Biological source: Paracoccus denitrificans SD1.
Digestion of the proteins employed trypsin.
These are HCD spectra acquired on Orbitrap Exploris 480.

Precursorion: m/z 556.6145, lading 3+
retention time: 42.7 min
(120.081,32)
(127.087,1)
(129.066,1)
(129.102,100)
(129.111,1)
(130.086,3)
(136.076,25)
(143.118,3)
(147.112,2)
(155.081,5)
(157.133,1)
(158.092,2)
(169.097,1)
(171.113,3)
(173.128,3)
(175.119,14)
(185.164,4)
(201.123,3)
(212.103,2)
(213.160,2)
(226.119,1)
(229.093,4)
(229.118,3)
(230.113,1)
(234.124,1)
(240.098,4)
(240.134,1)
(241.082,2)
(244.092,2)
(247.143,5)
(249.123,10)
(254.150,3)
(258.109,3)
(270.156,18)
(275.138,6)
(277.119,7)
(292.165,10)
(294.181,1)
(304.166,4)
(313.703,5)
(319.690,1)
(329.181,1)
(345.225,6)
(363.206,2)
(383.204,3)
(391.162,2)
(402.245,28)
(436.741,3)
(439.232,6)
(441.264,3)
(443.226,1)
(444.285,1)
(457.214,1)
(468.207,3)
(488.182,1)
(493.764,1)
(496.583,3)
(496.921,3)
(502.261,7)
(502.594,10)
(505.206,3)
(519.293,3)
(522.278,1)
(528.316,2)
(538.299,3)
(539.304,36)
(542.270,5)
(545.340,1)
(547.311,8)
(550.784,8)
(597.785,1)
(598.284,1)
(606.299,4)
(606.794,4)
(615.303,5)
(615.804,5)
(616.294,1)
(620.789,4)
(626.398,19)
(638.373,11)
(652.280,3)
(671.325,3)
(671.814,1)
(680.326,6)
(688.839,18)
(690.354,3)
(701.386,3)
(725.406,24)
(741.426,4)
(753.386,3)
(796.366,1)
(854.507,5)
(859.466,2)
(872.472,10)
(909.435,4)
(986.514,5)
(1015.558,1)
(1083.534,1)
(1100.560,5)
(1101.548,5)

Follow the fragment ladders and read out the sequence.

Precursor m/z 556.6145, charge 3+, neutral mass 1666.822 Da.

The y ladder begins at 19.018 (water plus a proton) and is read from the C-terminus:
y1 175.119: +156.101 = R
y3 345.225: +170.106 = a gap that fits A + V, or G + L/I (order open)
y4 402.245: +57.020 = G
y5 539.304: +137.059 = H
y6 638.373: +99.069 = V
y7 725.406: +87.033 = S
y8 872.472: +147.066 = F
y9 986.514: +114.042 = N
y10 1100.560: +114.046 = N
Subtract the last y ion from the whole peptide (MH+): 567.27 = an open gap

Series: b; read from: N-terminus; start: a proton (1.007):
b2 292.165: +291.158 = a gap that fits K + Y (order open)
b3 439.232: +147.067 = F
b(n) 796.366: +357.134 = an open gap

Between the cleavages of b 439.232 and y 1100.560, by the precursor mass: 129.04 = E

Reading, N- to C-terminus: {291.158}FENNFSVHG{170.106}R (unresolved stretches are given as masses).

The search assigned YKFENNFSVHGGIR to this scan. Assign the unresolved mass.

Gap 291.158 -> YK (291.158)
Gap 170.106 -> GI (170.106)
Total: 1666.822 Da calculated, 1666.822 Da from the precursor.

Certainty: confident
Fragment ions: 175.119 y1 +R | 345.225 y3 +GI | 402.245 y4 +G | 539.304 y5 +H | 270.156 y5²⁺ | 638.373 y6 +V | 319.690 y6²⁺ | 725.406 y7 +S | 363.206 y7²⁺ | 872.472 y8 +F | 436.741 y8²⁺ | 986.514 y9 +N | 493.764 y9²⁺ | 1100.560 y10 +N | 550.784 y10²⁺ | 615.303 y11²⁺ +E | 688.839 y12²⁺ +F | 502.261 y13³⁺ +K | 292.165 b2 +YK | 439.232 b3 +F | 796.366 b6 +ENN | 158.092 y1-NH3 | 522.278 y5-NH3 | 1083.534 y10-NH3 | 542.270 y10-NH3²⁺ | 606.299 y11-H2O²⁺ | 606.794 y11-NH3²⁺ | 680.326 y12-NH3²⁺ | 275.138 b2-NH3 | 143.118 GI-CO internal | 171.113 GI internal | 229.093 NN internal | 244.092 EN internal | 249.123 FE-CO internal | 277.119 FE internal | 391.162 FEN internal | 505.206 FENN internal | 120.081 imm(F) | 136.076 imm(Y) | 502.594 y13³⁺ 13C | 615.804 y11²⁺ 13C